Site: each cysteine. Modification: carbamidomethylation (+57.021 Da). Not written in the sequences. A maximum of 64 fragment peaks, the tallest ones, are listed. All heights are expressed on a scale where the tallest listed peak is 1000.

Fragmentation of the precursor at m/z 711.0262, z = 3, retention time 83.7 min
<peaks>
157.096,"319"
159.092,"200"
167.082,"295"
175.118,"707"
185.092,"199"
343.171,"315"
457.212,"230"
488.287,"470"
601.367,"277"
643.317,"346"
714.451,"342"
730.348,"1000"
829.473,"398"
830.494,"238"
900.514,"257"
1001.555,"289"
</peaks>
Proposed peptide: RADNVSSPSSETADLLEALR 99%
Mods: none | Chemical formula: C87H147N27O35 | Theoretical neutral mass: 2130.0553 Da | Intensity explained: 93% | Bonds covered: 11 of 19 | Stretches of unproven order: R1-D3, V5-S6, P8-E11, E17-L19
Marked peaks:
- 157.10: SP-CO internal
- 167.08: SP-H2O internal
- 175.12: y1
- 185.09: SP internal
- 343.17: b3
- 457.21: b4
- 488.29: y4
- 601.37: y5
- 643.32: b6
- 714.45: y6
- 730.35: b7
- 829.47: y7
- 900.51: y8
- 1001.56: y9

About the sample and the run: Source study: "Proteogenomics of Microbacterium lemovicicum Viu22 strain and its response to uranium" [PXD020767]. Organism(s): Microbacterium sp. LEw-1055. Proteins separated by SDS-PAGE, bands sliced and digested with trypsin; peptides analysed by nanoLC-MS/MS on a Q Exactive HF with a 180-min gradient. Sample conditions: strain: Viu22. Enzyme: trypsin. Note that the instrument was Q Exactive HF.